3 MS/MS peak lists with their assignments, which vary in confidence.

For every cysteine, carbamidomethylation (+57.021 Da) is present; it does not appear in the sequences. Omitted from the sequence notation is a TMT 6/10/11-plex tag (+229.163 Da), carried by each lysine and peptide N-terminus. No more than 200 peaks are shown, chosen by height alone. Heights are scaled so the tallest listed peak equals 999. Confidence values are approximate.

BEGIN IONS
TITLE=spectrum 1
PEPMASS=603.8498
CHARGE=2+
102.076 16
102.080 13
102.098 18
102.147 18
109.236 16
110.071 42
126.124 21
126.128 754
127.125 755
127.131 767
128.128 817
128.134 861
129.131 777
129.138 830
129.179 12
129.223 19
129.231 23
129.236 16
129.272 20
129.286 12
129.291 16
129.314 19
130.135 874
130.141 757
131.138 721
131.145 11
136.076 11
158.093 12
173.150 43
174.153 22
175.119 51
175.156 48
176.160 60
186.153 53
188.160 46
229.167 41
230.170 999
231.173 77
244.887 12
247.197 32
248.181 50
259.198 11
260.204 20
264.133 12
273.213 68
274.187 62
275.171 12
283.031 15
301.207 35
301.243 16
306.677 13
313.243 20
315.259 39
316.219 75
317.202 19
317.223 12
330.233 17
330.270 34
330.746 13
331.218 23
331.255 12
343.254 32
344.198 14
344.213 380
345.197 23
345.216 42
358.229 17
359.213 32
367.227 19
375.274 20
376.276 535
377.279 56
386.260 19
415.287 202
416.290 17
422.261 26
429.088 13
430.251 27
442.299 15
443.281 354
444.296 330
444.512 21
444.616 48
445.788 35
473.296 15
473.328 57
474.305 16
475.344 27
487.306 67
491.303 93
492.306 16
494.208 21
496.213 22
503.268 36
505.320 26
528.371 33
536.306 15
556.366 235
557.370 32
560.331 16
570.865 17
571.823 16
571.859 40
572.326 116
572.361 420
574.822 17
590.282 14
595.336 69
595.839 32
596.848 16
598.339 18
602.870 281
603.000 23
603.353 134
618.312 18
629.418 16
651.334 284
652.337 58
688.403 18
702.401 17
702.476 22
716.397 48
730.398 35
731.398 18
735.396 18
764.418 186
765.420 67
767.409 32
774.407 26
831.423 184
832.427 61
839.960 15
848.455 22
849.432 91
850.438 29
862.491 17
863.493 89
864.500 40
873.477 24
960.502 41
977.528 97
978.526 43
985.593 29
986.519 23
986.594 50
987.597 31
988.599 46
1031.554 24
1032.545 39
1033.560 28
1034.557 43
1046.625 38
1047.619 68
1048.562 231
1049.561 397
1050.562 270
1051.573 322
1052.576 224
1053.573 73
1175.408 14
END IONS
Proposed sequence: AAALCDK (confidence 95%)
Ion assignments: 126.12 is tag reporter, 126.13 is tag reporter, 127.13 is tag reporter, 127.13 is tag reporter, 128.13 is tag reporter, 128.13 is tag reporter, 129.13 is tag reporter, 129.14 is tag reporter, 130.14 is tag reporter, 130.14 is tag reporter, 131.14 is tag reporter, 131.15 is tag reporter, 230.17 is whole tag, 231.17 is whole tag isotope, 273.21 is a1, 301.21 is b1, 376.28 is y1, 377.28 is y1 isotope, 415.29 is a3, 416.29 is a3 isotope, 443.28 is b3, 473.30 is y2-H2O, 491.30 is y2, 492.31 is y2 isotope, 528.37 is a4, 556.37 is b4, 557.37 is b4 isotope, 595.34 is prec-NH3++, 595.84 is prec-NH3++ isotope, 651.33 is y3, 652.34 is y3 isotope, 688.40 is a5, 716.40 is b5, 764.42 is y4, 765.42 is y4 isotope, 831.42 is b6, 832.43 is b6 isotope

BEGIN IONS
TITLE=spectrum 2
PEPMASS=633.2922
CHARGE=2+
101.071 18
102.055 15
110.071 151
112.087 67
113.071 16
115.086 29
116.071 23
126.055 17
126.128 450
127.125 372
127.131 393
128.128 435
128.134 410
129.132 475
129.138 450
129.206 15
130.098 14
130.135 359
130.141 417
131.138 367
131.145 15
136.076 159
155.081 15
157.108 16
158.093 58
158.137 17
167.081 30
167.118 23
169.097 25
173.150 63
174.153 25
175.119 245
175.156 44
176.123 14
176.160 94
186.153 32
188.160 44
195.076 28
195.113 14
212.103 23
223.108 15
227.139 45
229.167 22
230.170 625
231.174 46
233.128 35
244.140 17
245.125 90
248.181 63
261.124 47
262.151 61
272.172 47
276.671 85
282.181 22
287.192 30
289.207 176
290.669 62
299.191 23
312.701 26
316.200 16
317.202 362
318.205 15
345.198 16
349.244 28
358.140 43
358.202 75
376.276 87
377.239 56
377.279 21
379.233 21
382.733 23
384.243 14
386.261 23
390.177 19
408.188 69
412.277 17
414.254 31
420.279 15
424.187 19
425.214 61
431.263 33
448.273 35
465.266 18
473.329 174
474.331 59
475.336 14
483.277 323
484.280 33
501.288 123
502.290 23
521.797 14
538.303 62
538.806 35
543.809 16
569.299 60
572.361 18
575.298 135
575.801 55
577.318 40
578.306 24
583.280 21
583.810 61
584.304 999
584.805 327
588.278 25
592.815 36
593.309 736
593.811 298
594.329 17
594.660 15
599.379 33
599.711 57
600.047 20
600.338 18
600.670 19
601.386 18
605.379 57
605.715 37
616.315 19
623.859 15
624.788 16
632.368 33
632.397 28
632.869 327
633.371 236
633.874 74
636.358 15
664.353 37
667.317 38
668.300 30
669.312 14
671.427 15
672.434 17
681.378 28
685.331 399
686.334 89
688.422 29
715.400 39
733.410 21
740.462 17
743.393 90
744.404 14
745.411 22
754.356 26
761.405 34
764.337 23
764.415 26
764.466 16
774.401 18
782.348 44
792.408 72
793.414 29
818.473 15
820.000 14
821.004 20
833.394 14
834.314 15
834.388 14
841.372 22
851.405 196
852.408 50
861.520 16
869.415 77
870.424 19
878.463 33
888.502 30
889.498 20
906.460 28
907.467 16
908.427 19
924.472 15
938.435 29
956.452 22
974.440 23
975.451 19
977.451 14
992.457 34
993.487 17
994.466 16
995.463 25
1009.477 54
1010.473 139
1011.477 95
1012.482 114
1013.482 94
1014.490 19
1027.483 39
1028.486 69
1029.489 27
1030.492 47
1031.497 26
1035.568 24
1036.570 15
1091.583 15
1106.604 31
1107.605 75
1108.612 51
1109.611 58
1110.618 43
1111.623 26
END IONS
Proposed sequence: SPS[Phospho]PYYSR (confidence 99%)
Ion assignments: 112.09 is imm R-NH3, 126.13 is tag reporter, 127.13 is tag reporter, 127.13 is tag reporter, 128.13 is tag reporter, 128.13 is tag reporter, 129.13 is tag reporter, 129.14 is tag reporter, 130.14 is tag reporter, 130.14 is tag reporter, 131.14 is tag reporter, 131.15 is tag reporter, 136.08 is imm Y, 157.11 is y1-H2O, 158.09 is y1-NH3, 175.12 is y1, 176.12 is y1 isotope, 230.17 is whole tag, 231.17 is whole tag isotope, 233.13 is internal PY-CO, 244.14 is y2-H2O, 245.13 is y2-NH3, 261.12 is internal PY, 262.15 is y2, 289.21 is a1, 317.20 is b1, 318.21 is b1 isotope, 386.26 is a2, 408.19 is y3-NH3, 414.25 is b2, 424.19 is internal PYY, 425.21 is y3, 483.28 is b3-H3PO4, 484.28 is b3-H3PO4 isotope, 584.30 is prec-H3PO4++, 584.81 is prec-H3PO4++ isotope, 588.28 is y4, 667.32 is y5-H2O, 668.30 is y5-NH3, 685.33 is y5, 686.33 is y5 isotope, 743.39 is b5-H3PO4, 754.36 is y6-H3PO4, 834.31 is y6-H2O, 841.37 is b5, 851.41 is y7-H3PO4, 852.41 is y7-H3PO4 isotope, 906.46 is b6-H3PO4, 907.47 is b6-H3PO4 isotope, 993.49 is b7-H3PO4

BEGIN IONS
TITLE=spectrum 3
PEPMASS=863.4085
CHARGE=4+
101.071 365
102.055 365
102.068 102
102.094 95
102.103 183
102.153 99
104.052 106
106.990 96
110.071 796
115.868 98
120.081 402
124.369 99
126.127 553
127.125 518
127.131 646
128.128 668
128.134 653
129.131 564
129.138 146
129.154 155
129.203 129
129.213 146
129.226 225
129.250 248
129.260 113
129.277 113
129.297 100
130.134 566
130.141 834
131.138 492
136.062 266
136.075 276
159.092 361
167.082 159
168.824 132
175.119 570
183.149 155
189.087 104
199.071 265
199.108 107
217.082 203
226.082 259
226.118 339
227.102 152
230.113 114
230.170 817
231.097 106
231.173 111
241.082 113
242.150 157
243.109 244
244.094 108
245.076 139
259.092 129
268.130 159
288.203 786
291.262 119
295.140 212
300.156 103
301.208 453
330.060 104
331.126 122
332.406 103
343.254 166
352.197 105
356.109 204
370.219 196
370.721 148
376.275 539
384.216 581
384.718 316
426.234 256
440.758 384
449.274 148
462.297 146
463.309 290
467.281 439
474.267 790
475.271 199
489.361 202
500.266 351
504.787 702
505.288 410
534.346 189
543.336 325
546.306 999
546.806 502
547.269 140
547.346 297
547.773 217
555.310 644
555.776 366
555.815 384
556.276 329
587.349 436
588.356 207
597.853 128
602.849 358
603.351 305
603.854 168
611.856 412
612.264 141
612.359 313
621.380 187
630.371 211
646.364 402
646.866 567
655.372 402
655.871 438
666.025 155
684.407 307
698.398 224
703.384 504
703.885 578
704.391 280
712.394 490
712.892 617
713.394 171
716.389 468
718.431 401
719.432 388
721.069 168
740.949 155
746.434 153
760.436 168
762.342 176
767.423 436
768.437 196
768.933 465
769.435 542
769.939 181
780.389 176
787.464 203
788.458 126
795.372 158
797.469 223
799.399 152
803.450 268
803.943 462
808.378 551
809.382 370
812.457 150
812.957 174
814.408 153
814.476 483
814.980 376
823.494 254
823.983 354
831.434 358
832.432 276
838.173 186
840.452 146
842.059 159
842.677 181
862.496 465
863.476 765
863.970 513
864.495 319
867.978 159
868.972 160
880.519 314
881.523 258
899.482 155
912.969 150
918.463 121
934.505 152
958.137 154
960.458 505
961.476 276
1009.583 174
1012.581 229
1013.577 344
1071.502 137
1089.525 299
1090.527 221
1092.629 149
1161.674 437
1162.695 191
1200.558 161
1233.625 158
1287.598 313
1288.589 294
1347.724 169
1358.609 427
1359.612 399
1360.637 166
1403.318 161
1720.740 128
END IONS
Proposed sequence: IAESHLQTISNLSENQAS[Phospho]EEEDELGELR (confidence 80%) / IAESHLQTISNLS[Phospho]ENQASEEEDELGELR (confidence 15%)
Localization is not certain.
Ion assignments for the leading candidate: 101.07 is imm Q, 102.06 is imm E, 110.07 is imm H, 126.13 is tag reporter, 127.13 is tag reporter, 127.13 is tag reporter, 128.13 is tag reporter, 128.13 is tag reporter, 129.13 is tag reporter, 129.14 is tag reporter, 130.13 is tag reporter, 130.14 is tag reporter, 131.14 is tag reporter, 175.12 is y1, 189.09 is internal ES-CO, 199.07 is internal ES-H2O, 217.08 is internal ES, 226.08 is internal EN-H2O, 230.11 is internal QT, 230.17 is whole tag, 231.10 is internal EE-CO, 231.17 is whole tag isotope, 241.08 is internal EE-H2O, 242.15 is internal LQ, 243.11 is internal NQ, 244.09 is internal EN, 245.08 is internal ED, 259.09 is internal EE, 288.20 is y2, 300.16 is internal ELG, 331.13 is internal SEN, 343.25 is b1, 384.22 is b5++, 384.72 is b5++ isotope, 440.76 is b6++, 474.27 is y4, 475.27 is y4 isotope, 504.79 is b7++, 505.29 is b7++ isotope, 543.34 is b3, 546.31 is b8-H2O++, 546.81 is b8-H2O++ isotope, 555.31 is b8++, 555.82 is b8++ isotope, 587.35 is y5, 588.36 is y5 isotope, 602.85 is b9-H2O++, 603.35 is b9-H2O++ isotope, 603.85 is b9-H2O++ 2nd isotope, 611.86 is b9++, 612.36 is b9++ isotope, 630.37 is b4, 646.36 is b10-H2O++, 646.87 is b10-NH3++, 655.37 is b10++, 655.87 is b10++ isotope, 703.38 is b11-H2O++, 703.89 is b11-NH3++, 704.39 is b11-NH3++ isotope, 712.39 is b11++, 712.89 is b11++ isotope, 713.39 is b11++ 2nd isotope, 716.39 is y6, 767.42 is b5, 768.93 is b12++, 769.44 is b12++ isotope, 769.94 is b12++ 2nd isotope, 803.45 is b13-H2O++, 803.94 is b13-NH3++, 812.46 is b13++, 812.96 is b13++ isotope, 814.41 is y7-NH3, 831.43 is y7, 832.43 is y7 isotope, 867.98 is b14-H2O++, 880.52 is b6, 881.52 is b6 isotope, 960.46 is y8, 1071.50 is y9-H2O, 1358.61 is y12-H3PO4, 1359.61 is y12-H3PO4 isotope

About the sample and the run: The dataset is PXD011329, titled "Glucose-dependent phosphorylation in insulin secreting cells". In terms of species, the sample is from Rattus norvegicus. The study asks how glucose stimulation changes protein phosphorylation and kinase activity over time in insulin-secreting rat beta-cells. INS-1E cells were exposed to high glucose (16.7 mM) or kept at low glucose (2.5 mM) for 5, 30 and 60 min. Samples were TMT10plex-multiplexed, so each run holds several conditions, and both phospho-enriched and non-enriched fractions were analysed. Protease: trypsin. Instrument used: LTQ Orbitrap Elite.